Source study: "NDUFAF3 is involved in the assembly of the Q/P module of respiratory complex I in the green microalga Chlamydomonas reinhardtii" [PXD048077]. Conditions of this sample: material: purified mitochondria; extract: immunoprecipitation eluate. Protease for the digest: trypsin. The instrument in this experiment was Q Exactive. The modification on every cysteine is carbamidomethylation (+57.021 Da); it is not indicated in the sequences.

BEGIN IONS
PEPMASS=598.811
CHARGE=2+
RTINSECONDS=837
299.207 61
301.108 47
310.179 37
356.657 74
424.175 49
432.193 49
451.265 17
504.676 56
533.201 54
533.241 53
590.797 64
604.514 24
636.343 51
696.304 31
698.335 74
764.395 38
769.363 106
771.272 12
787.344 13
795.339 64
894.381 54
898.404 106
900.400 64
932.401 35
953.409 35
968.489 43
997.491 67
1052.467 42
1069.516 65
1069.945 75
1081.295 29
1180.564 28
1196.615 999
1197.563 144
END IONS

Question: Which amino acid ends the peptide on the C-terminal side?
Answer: R, that is, arginine.

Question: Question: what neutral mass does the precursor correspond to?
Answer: Taking the proton mass 1.00728 off the m/z and then multiplying by 2 gives 1195.607 Da.

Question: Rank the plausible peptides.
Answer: KAVEASCIYR
Certainty: 99%

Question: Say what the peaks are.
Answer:
299.21,b3
451.27,y3
698.34,y5
769.36,y6
898.40,y7

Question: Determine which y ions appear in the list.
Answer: y3, y5, y6 and y7.

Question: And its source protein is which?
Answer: Mitochondrial NADH:ubiquinone oxidoreductase 18 kDa subunit (CHLRE_13g568800v5, Q6UKY3), residues 86 to 95.

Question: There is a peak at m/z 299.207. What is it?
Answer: At m/z 299.207: b3, corresponding to the first 3 residues (KAV), charge 1+.